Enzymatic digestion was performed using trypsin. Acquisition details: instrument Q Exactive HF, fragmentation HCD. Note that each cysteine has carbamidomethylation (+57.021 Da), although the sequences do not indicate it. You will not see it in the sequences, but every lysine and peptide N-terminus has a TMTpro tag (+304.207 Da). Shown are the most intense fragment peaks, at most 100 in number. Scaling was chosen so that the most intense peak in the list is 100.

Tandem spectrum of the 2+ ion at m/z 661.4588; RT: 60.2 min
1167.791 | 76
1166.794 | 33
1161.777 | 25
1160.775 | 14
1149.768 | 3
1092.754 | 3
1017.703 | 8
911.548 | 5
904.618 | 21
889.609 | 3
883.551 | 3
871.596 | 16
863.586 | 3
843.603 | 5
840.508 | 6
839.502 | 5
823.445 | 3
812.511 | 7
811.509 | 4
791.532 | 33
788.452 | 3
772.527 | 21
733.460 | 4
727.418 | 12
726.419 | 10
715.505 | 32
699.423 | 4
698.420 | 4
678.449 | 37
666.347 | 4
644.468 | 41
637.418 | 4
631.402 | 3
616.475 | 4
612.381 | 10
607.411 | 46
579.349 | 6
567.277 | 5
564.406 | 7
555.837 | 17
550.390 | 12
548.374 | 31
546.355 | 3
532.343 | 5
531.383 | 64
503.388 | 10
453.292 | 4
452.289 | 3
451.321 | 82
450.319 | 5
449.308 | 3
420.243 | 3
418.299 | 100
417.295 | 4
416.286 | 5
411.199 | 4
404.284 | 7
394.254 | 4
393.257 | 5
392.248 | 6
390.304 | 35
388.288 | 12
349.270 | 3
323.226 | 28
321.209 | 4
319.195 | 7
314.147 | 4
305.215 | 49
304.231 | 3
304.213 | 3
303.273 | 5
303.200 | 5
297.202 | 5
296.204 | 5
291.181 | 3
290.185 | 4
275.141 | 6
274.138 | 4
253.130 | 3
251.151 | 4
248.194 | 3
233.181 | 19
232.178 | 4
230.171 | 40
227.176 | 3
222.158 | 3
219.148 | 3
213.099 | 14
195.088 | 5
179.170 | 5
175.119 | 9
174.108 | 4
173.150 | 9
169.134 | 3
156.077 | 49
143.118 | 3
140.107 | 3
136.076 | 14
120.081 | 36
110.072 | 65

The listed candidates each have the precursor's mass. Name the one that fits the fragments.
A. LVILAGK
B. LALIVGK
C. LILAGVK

C
Matched b and y ion counts: 4 for A, 7 for B and 12 for C.

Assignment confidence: 99%
Peaks accounted for: 305.215 -> cleaved tag | 390.304 -> a1 | 418.299 -> b1 | 451.321 -> y1 | 503.388 -> a2 | 531.383 -> b2 | 550.390 -> y2 | 607.411 -> y3 | 616.475 -> a3 | 644.468 -> b3 | 678.449 -> y4 | 715.505 -> b4 | 772.527 -> b5 | 791.532 -> y5 | 843.603 -> a6 | 871.596 -> b6 | 904.618 -> y6